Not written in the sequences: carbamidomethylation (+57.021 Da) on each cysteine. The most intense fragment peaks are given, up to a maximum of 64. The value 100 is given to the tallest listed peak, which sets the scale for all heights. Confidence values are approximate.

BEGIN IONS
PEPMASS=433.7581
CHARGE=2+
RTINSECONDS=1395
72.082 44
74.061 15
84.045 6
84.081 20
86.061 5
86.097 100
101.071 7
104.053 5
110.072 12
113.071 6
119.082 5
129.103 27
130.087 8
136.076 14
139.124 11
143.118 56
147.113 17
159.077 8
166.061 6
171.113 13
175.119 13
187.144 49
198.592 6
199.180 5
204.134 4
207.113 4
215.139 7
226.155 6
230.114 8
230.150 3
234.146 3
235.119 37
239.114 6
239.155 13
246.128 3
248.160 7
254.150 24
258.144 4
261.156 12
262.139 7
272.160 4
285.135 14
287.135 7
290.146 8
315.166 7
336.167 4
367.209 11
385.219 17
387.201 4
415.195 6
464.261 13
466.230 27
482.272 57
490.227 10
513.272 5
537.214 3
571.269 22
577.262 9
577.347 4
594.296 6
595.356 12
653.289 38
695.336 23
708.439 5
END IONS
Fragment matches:
- 147.113: y(1)+ +K
- 248.160: y(2)+ +T
- 385.219: y(3)+ +H
- 482.272: y(4)+ +P
- 595.356: y(5)+ +L
- 708.439: y(6)+ +I
- 159.077: b(2)+ +GT
- 272.160: b(3)+ +I
- 129.103: y(1)-H2O+
- 130.087: y(1)-NH3+
- 230.150: y(2)-H2O+
- 367.209: y(3)-H2O+
- 464.261: y(4)-H2O+
- 577.347: y(5)-H2O+
- 254.150: b(3)-H2O+
- 336.167: internal PHT
- 74.061: imm T
- 84.081: imm K-NH3
- 86.097: imm L/I
- 110.072: imm H
Assignment: GTILPHTK, probability 99%
Modifications: none
Molecular formula: C39H67N11O11
Bond coverage: 6 of 7
From protein: Elongation factor Tu (tufA, A0A0B7GXP9)

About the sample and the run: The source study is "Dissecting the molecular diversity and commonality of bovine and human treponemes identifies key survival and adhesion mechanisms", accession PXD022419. The sample: organism: Treponema phagedenis; material: cell pellet. Digestion of the proteins employed trypsin. The instrument used was Q Exactive.